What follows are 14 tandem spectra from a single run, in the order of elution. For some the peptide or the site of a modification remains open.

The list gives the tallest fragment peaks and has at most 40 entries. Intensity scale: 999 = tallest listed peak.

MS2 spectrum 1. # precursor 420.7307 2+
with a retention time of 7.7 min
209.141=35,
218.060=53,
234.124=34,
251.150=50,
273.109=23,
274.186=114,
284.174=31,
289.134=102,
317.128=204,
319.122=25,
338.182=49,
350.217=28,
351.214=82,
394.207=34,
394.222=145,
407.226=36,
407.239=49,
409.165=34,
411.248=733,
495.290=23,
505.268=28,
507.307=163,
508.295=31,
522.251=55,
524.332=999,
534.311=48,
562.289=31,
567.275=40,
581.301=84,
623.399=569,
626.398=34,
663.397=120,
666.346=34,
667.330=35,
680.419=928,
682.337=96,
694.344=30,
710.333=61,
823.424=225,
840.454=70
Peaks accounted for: 218.060 b2; 251.150 internal-IH; 274.186 y2; 289.134 a3; 317.128 b3; 350.217 internal-VIH; 394.222 y3-NH3; 407.239 internal-GVIH; 411.248 y3; 507.307 y4-NH3; 524.332 y4; 567.275 b5; 623.399 y5; 663.397 y6-NH3; 666.346 b6; 680.419 y6; 840.454 prec
Hits:
- C[Carbamidomethyl]GVIHVR [confident, 99%]
Formula: C35H61N13O9S | Monoisotopic mass: 839.4436 Da | Order taken from the database: none

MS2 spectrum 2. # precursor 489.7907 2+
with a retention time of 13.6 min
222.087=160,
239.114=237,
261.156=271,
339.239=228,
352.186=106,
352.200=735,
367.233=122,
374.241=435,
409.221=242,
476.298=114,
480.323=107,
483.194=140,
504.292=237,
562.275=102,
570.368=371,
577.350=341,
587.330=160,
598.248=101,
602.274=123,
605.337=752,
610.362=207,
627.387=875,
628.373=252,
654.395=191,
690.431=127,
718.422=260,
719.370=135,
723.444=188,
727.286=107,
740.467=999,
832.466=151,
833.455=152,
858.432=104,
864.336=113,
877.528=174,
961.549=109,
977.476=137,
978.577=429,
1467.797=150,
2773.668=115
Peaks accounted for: 239.114 b2; 261.156 y2; 352.200 b3; 367.233 internal-LGPV; 374.241 y3; 409.221 b4; 570.368 y5; 577.350 a6; 587.330 b6-H2O; 605.337 b6; 610.362 y6-NH3; 627.387 y6; 690.431 a7; 718.422 b7; 723.444 y7-NH3; 740.467 y7; 832.466 b8; 877.528 y8; 978.577 prec
Hits:
- THLGPVINK [confident, 99%]
Formula: C44H75N13O12 | Monoisotopic mass: 977.5658 Da | Order taken from the database: P5-V6

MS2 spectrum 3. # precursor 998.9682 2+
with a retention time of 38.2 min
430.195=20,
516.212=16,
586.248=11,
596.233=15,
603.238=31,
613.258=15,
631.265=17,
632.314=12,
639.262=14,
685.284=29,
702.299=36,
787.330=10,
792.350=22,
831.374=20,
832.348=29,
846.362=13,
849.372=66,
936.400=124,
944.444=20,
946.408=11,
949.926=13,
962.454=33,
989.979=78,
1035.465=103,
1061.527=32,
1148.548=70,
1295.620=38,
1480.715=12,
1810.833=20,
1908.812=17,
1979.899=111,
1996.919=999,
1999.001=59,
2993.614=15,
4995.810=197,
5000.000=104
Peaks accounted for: 603.238 b6; 632.314 y6; 685.284 b7-NH3; 702.299 b7; 792.350 y7; 831.374 b8-H2O; 832.348 b8-NH3; 849.372 b8; 936.400 y9; 944.444 b9-H2O; 962.454 b9; 1035.465 y10; 1061.527 b10; 1148.548 b11; 1295.620 y12; 1996.919 prec
Hits:
- ASDQSNVFLVSGC[Carbamidomethyl]SGHGFK [fairly confident, 90%]
Formula: C85H129N25O29S | Monoisotopic mass: 1995.9109 Da | Order taken from the database: A1-N6, S14-K19

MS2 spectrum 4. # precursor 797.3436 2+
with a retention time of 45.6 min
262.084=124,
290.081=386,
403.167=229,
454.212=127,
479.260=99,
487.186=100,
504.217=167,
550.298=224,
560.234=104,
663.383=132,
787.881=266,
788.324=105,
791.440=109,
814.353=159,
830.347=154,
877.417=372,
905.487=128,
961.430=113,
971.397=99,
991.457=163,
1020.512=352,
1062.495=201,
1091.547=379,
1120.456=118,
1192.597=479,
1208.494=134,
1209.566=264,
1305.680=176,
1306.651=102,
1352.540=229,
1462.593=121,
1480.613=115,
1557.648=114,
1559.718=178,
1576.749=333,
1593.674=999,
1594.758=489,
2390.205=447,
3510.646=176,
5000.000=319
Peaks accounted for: 454.212 y3; 814.353 y6; 961.430 y7; 1208.494 y9; 1352.540 y11; 1462.593 y12-H2O; 1480.613 y12
Hits:
- LQGSSC[Carbamidomethyl]FC[Carbamidomethyl]TVC[Carbamidomethyl]FK [fairly confident, 90%]
Formula: C67H104N18O21S3 | Monoisotopic mass: 1592.6786 Da | Order taken from the database: G3-S4, S5-C6, C8-V10, C11-K13
Probably co-isolated: C[Carbamidomethyl]EITADNQLAQGFK [z=2] - 290.081 b2; 403.167 b3; 479.260 y4; 504.217 b4; 550.298 y5; 663.383 y6; 791.440 y7; 905.487 y8; 1020.512 y9; 1091.547 y10; 1192.597 y11; 1305.680 y12

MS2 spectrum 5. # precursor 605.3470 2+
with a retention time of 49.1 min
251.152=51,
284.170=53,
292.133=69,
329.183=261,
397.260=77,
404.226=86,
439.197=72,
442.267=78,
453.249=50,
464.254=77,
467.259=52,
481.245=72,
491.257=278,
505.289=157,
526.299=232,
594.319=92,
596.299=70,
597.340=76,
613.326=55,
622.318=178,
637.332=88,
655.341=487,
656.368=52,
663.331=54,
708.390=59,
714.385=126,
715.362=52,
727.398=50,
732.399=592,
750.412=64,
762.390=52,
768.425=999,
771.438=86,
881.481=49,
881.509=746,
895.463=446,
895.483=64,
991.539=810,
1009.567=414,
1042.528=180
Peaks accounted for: 251.152 internal-LH; 284.170 y2; 329.183 b3; 397.260 y3; 442.267 b4; 505.289 y8++; 526.299 y4; 637.332 y5-H2O; 655.341 y5; 750.412 y6-H2O; 768.425 y6; 881.509 y7; 1009.567 y8
Hits:
- SLQILEELHK [confident, 99%]
Formula: C54H92N14O17 | Monoisotopic mass: 1208.6765 Da | Order taken from the database: S1-L2, H9-K10

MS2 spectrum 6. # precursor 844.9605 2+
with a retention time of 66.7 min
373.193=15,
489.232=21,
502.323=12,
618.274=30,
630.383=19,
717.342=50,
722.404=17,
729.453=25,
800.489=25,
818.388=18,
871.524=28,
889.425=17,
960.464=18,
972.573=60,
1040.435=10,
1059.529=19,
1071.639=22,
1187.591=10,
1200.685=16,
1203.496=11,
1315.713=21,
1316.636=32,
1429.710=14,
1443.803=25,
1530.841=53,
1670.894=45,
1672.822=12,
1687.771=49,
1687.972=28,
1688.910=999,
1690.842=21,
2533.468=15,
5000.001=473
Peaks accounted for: 489.232 b5; 502.323 y4; 618.274 b6; 630.383 y5; 717.342 b7; 722.404 y13++; 729.453 y6; 800.489 y7; 818.388 b8; 871.524 y8; 889.425 b9; 960.464 b10; 972.573 y9; 1059.529 b11; 1071.639 y10; 1187.591 b12; 1200.685 y11; 1315.713 y12; 1316.636 b13; 1429.710 b14; 1443.803 y13; 1530.841 y14; 1688.910 prec
Hits:
- SASKDEVTAAVQELLK [confident, 99%]
Formula: C72H125N19O27 | Monoisotopic mass: 1687.8992 Da | Order taken from the database: S1-A2, L15-K16

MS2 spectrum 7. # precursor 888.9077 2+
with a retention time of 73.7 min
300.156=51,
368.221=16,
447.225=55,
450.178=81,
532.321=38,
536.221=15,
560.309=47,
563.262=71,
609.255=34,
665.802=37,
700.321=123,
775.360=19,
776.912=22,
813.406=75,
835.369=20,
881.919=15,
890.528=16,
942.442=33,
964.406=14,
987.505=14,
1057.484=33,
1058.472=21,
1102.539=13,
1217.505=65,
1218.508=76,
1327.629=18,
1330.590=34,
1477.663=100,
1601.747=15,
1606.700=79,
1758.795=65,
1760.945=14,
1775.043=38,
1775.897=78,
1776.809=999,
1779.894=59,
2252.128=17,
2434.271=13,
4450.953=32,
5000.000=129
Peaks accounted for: 300.156 b3; 447.225 b4; 450.178 y3; 536.221 internal-FLC[Carbamidomethyl]D; 560.309 b5; 563.262 y4; 609.255 y9++; 665.802 y10++; 700.321 y5; 813.406 y6; 835.369 b7; 942.442 y7; 964.406 b8; 1057.484 y8; 1217.505 y9; 1218.508 y9 iso1; 1327.629 b11; 1330.590 y10; 1477.663 y11; 1606.700 y12; 1776.809 prec
Hits:
- GLEFLC[Carbamidomethyl]DELHIC[Carbamidomethyl]DR [fairly confident, 90%]
- GLEFLC[Carbamidomethyl]DELHLC[Carbamidomethyl]DR [doubtful, 10%]
These differ only by I and L, which have the same mass.
Formula: C75H117N21O25S2 | Monoisotopic mass: 1775.7971 Da | Order taken from the database: G1-L2, C12-R14

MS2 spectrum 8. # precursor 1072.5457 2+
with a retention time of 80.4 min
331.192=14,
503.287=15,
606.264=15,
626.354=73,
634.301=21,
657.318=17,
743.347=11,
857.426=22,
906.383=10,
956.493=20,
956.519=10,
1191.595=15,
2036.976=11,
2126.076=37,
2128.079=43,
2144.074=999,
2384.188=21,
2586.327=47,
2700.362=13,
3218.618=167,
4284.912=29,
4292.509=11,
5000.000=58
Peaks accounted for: 331.192 y3; 606.264 b5; 626.354 y6; 906.383 b7; 956.493 y17++; 2144.074 prec
Hits:
- MTMELYHSILDALPPTPSK [fairly confident, 90%]
Formula: C96H154N22O29S2 | Monoisotopic mass: 2143.0693 Da | Order taken from the database: M1-T2, M3-L5, Y6-H7, S8-L13, P14-T16, P17-K19

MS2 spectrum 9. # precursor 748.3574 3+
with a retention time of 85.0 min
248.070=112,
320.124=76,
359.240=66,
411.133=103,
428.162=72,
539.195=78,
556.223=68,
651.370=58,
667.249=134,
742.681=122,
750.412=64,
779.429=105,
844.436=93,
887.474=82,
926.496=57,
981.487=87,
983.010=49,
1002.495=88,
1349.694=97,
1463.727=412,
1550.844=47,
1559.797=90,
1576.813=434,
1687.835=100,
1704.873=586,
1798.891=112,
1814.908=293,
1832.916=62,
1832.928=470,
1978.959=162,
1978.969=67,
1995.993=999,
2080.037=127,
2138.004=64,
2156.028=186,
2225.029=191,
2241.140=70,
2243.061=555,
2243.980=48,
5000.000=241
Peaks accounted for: 248.070 b2; 359.240 y3; 411.133 b3; 539.195 b4; 667.249 b5; 742.681 prec-NH3+++; 750.412 y6; 887.474 y7; 1002.495 y8; 1349.694 y11; 1463.727 y12; 1559.797 y13-NH3; 1576.813 y13; 1687.835 y14-NH3; 1704.873 y14; 1814.908 y15-H2O; 1832.928 y15; 1978.969 y16-NH3; 1995.993 y16; 2138.004 y17-H2O; 2156.028 y17; 2243.061 prec
Hits:
- SC[Carbamidomethyl]YQQLNTFVDHYLDALR [confident, 99%]
Formula: C99H147N27O31S | Monoisotopic mass: 2242.0477 Da | Order taken from the database: T8-V10, Y13-D15, A16-R18

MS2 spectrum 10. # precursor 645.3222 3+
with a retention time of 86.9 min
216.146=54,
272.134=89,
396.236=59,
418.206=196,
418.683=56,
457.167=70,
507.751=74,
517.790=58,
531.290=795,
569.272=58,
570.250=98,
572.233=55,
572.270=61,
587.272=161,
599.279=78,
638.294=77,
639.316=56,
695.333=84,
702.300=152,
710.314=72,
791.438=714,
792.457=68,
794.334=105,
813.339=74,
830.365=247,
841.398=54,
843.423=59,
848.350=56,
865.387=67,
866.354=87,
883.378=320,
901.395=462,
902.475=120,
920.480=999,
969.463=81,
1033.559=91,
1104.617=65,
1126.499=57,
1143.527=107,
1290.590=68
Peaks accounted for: 272.134 y2-NH3; 418.206 y3; 457.167 b5-NH3; 531.290 y4; 569.272 b6-H2O; 570.250 b6-NH3; 587.272 b6; 639.316 prec-H2O+++; 791.438 y6; 902.475 y7-H2O; 920.480 y7; 1126.499 b11-NH3; 1143.527 b11; 1290.590 b12
Hits:
- SSQGNIEQAVEFILENR [fairly confident, 90%]
Formula: C82H132N24O30 | Monoisotopic mass: 1932.9541 Da | Order taken from the database: S1-I6, E7-V10, E15-R17

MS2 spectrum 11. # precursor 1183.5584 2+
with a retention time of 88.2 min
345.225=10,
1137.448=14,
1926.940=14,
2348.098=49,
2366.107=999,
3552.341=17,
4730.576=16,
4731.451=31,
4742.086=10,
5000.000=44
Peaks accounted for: 345.225 y3; 1137.448 b10; 1926.940 y17; 2366.107 prec
Hits:
- EFYSEADASHC[Carbamidomethyl]IQQILEAVR [tentative, 60%]

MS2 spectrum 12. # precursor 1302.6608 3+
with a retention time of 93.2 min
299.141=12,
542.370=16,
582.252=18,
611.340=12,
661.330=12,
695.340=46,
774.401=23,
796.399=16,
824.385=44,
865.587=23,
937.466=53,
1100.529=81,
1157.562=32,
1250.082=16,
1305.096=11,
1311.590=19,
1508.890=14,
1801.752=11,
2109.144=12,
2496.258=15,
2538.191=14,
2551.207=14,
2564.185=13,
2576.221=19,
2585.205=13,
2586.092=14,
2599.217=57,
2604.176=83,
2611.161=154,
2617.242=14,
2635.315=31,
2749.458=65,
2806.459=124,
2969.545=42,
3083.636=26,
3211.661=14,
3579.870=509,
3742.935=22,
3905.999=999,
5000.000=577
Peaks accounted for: 299.141 a2; 542.370 y5; 582.252 b5; 611.340 internal-PSALEL; 695.340 b6; 824.385 b7; 865.587 y8; 937.466 b8; 1100.529 b9; 1157.562 b10; 1508.890 y14; 2109.144 y19; 2749.458 y25; 2806.459 y26; 2969.545 y27; 3211.661 y29; 3579.870 y33; 3742.935 y34; 3905.999 prec
Hits:
- YYPSALELYGPDVETVVQEEDTQALTEPIIAPVKK [fairly confident, 90%]
Formula: C178H277N39O59 | Monoisotopic mass: 3904.9874 Da | Order taken from the database: P3-A5, P11-V16, V17-D21, T22-E27, P28-I30, A31-K35

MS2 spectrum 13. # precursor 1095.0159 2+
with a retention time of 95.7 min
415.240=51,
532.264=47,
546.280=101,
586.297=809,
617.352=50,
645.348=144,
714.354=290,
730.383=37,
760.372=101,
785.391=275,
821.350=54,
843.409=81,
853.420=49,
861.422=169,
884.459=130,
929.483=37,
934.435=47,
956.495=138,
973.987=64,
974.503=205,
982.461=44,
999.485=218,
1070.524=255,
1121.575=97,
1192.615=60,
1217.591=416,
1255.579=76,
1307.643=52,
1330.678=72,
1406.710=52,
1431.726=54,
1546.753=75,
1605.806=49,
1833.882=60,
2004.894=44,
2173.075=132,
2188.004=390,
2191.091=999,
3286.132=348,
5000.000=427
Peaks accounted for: 821.350 b7; 853.420 y6; 934.435 b8; 982.461 y7; 1255.579 y9; 2004.894 y15
Hits:
- IAQDMFDIC[Carbamidomethyl]LETYDWLR [fairly confident, 90%]
Formula: C98H145N23O30S2 | Monoisotopic mass: 2187.9969 Da | Order taken from the database: I1-A2, Q3-D7, C9-L10, T12-R17

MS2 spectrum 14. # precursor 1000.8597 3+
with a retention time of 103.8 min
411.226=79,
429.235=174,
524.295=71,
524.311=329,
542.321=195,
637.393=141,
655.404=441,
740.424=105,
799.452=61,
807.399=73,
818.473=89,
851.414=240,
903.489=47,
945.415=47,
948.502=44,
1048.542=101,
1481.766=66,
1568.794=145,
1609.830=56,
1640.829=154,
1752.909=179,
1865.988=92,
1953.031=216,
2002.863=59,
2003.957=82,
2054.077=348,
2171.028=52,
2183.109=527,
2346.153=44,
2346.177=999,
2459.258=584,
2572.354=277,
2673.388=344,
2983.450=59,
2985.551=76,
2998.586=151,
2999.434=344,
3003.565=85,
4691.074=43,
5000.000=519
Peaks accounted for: 411.226 b4-H2O; 429.235 b4; 524.311 b5-H2O; 542.321 b5; 637.393 b6-H2O; 655.404 b6; 818.473 b7; 851.414 y7; 1481.766 y13; 1568.794 y14; 1752.909 y16; 1865.988 y17; 1953.031 y18; 2054.077 y19; 2183.109 y20; 2346.177 y21; 2459.258 y22; 2572.354 y23; 2673.388 y24
Hits:
- DLVTLLYETSLLASGFALELPQQHADR [fairly confident, 90%]
Formula: C135H214N34O43 | Monoisotopic mass: 2999.5604 Da | Order taken from the database: D1-V3, L12-A13, G15-L20, P21-R27

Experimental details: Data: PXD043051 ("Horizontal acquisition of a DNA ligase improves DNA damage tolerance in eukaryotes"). Taxonomy: Adineta vaga. Sample conditions: material: whole animal soluble protein extract. Enzyme: trypsin. Spectra were acquired on timsTOF Pro.